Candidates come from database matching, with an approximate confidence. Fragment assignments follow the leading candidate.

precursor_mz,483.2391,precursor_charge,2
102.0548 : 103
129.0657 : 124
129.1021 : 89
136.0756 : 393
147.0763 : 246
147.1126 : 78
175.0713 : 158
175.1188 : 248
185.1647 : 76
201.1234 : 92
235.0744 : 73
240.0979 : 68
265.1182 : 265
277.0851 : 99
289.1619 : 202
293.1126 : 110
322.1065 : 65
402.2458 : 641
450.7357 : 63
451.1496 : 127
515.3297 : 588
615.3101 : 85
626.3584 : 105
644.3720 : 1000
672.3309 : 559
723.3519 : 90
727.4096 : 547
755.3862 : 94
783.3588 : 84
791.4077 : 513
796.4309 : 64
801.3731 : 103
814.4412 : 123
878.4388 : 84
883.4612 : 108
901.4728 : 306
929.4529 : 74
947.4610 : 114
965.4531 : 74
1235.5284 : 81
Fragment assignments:
175.1188,y1 +R
289.1619,y2 +N
402.2458,y3 +L
515.3297,y4 +I
644.3720,y5 +E
791.4077,y6 +M(+15.99)
878.4388,y7 +S
175.0713,b2 +SS
322.1065,b3 +M(+15.99)
451.1496,b4 +E
626.3584,y5-H2O
727.4096,y6-CH4SO
814.4412,y7-CH4SO
147.0763,a2
235.0744,internal SM(+15.99)
277.0851,internal M(+15.99)E
102.0548,immonium E
Likeliest peptide: SSM(+15.99)EILNR (prob. 99%)
Calculated mass: 964.4648 Da
Share of listed intensity explained: 61%
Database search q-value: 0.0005
Order not fixed by the main ion series: none

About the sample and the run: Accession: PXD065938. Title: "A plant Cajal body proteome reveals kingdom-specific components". The sample analysed here came from Nicotiana benthamiana. The sample: material: leaf nuclear fractions and isolated Cajal bodies; extract: fluorescence-activated sorted nuclei and particles, crosslink reversed; method: label-free, Orbitrap Exploris 480, top20 HCD; pooled peak list. The protease used was trypsin. Multiply charged fragments may be listed at their singly charged m/z, since the data were charge-deconvoluted.